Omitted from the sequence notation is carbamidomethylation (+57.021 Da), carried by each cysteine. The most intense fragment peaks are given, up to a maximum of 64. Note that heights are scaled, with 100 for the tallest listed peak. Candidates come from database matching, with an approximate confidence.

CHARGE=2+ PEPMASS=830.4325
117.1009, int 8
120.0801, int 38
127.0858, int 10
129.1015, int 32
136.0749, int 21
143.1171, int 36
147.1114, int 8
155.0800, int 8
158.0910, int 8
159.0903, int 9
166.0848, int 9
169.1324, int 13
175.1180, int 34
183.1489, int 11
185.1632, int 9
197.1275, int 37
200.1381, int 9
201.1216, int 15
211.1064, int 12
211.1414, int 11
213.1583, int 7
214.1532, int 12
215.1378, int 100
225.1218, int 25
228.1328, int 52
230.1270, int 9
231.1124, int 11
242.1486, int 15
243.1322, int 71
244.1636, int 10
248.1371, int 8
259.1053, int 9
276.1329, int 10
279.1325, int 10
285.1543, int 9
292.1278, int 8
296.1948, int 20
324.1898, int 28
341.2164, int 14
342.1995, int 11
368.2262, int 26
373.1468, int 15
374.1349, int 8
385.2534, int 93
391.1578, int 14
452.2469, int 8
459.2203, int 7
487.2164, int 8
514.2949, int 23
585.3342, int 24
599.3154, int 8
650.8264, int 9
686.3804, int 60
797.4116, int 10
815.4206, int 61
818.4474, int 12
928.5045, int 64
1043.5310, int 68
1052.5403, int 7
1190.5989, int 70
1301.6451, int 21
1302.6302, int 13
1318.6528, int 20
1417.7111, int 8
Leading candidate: ELVQFDIETAEPLR
Posterior probability: 99%
Elemental formula: C74H118N18O25; Bond coverage: 11 of 13; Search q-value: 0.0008; Neutral mass: 1658.850 Da; Termini: one end was not made by the enzyme; Residues whose order the peaks leave open: E1-L2, P12-L13
Annotated peaks:
ion	m/z
F immonium	120.0801
y1-NH3+	158.0910
y1+	175.1180
int. PL-CO	183.1489
int. LV-CO	185.1632
int. VQ-CO	200.1381
int. PL	211.1414
int. LV	213.1583
a2+	215.1378
b2-H2O+	225.1218
int. VQ	228.1328
b2+	243.1322
int. QF-CO	248.1371
int. QF	276.1329
b3-H2O+	324.1898
int. LVQ	341.2164
b3+	342.1995
y3-NH3+	368.2262
y3+	385.2534
int. QFD	391.1578
b4-H2O+	452.2469
y4+	514.2949
y5+	585.3342
b5-H2O+	599.3154
y11-H2O++	650.8264
y6+	686.3804
y7-H2O+	797.4116
y7+	815.4206
y8+	928.5045
y9+	1043.5310
y10+	1190.5989
y11+	1318.6528
y12+	1417.7111

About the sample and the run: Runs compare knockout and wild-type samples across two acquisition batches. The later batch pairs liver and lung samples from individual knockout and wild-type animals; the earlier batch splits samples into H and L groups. Peptides were generated by digestion with trypsin. Fragmentation used: HCD.